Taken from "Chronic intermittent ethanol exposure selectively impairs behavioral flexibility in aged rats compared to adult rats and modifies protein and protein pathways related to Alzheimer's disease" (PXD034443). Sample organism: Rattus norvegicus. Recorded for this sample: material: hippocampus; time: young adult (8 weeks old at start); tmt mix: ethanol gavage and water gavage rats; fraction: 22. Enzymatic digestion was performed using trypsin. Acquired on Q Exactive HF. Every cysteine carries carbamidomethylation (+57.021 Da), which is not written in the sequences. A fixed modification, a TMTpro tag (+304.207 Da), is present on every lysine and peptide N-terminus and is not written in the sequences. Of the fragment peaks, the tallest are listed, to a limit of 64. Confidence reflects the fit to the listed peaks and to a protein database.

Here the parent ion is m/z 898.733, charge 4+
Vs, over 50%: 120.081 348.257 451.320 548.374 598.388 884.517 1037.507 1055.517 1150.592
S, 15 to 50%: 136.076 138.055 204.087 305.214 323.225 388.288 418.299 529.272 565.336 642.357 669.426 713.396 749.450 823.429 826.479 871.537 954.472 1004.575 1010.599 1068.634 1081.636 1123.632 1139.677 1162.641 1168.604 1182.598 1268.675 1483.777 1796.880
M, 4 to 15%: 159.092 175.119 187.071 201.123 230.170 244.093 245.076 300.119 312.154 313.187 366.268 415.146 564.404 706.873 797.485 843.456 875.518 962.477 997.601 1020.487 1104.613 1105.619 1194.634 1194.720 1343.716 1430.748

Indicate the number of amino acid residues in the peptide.
28 residues long.

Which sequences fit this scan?
  IM(+15.99)SGNMTLVDELSGMQLAIQAAISQAFK, 99%

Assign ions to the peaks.
451.320 y_1+ +K; 598.388 y_2+ +F; 669.426 y_3+ +A; 797.485 y_4+ +Q; 884.517 y_5+ +S; 997.601 y_6+ +I; 1068.634 y_7+ +A; 1139.677 y_8+ +A; 1105.619 y_18++; 418.299 b_1+ +I; 565.336 b_2+ +M(+15.99); 823.429 b_5+ +SGN; 954.472 b_6+ +M; 1055.517 b_7+ +T; 1168.604 b_8+ +L; 1037.507 b_7-H2O+; 1150.592 b_8-H2O+; 201.123 internal LS; 245.076 internal DE; 313.187 internal QLA; 120.081 immonium F; 305.214 intact tag

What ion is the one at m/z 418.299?
It is b_1+ at m/z 418.299: the first residue (I), charge 1+.

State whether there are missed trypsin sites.
Count: 0.